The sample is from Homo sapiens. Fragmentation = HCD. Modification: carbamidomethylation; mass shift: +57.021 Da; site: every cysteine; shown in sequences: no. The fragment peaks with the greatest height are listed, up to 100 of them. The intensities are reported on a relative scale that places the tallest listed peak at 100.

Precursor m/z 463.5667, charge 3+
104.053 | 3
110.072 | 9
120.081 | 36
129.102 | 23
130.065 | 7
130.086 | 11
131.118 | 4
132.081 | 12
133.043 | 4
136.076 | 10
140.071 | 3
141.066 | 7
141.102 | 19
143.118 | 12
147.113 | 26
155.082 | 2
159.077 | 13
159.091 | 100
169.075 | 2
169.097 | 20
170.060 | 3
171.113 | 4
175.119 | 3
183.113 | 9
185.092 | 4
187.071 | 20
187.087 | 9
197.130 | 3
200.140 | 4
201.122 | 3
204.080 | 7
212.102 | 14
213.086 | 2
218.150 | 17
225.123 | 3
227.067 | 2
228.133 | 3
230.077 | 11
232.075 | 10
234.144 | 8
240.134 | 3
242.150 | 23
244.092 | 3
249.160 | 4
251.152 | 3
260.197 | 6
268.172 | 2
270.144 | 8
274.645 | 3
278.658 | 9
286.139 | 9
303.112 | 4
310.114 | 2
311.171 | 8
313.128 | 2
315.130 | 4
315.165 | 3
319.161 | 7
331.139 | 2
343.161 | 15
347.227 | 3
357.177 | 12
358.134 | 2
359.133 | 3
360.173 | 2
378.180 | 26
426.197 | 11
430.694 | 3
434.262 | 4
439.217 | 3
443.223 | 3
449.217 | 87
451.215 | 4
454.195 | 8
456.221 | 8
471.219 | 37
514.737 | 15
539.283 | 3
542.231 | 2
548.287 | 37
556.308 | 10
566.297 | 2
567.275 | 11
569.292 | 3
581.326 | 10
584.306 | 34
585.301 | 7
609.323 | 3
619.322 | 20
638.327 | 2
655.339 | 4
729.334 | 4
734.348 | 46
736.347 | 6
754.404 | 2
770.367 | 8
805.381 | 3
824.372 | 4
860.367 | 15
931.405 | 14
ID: LQDNIADAVACAK [0.99]
Modified residues: only the fixed ones | Calculated mass: 1387.6766 Da | Bond coverage: 11 of 12 | Observed mass: 1387.678 Da | Stretches of unproven order: L1-Q2
Explained peaks: y4 (449.217) | y7 (734.348) | y5 (548.287) | b4 (471.219) | b5 (584.306) | y1 (147.113) | y3 (378.180) | y1-18 (129.102) | b2 (242.150) | internal AD (187.071) | y6 (619.322) | y2 (218.150) | internal DNI (343.161) | internal AD-28 (159.077) | internal AV-28 (143.118) | b3 (357.177) | internal DN (230.077) | y1-17 (130.086) | b5-17 (567.275) | a5 (556.308) | internal AC (232.075) | internal DAV (286.139) | b4-17 (454.195) | b7 (770.367) | internal AC-28 (204.080) | C(cam) immonium (133.043) | internal AV (171.113) | internal ACA (303.112) | b8-17 (824.372) | b6 (655.339) | y2-18 (200.140) | y8 (805.381) | b2-17 (225.123) | internal QD (244.092) | y2-17 (201.122) | y5^2 (274.645) | internal NI (228.133) | a4 (443.223) | b5-18 (566.297) | internal QDN (358.134)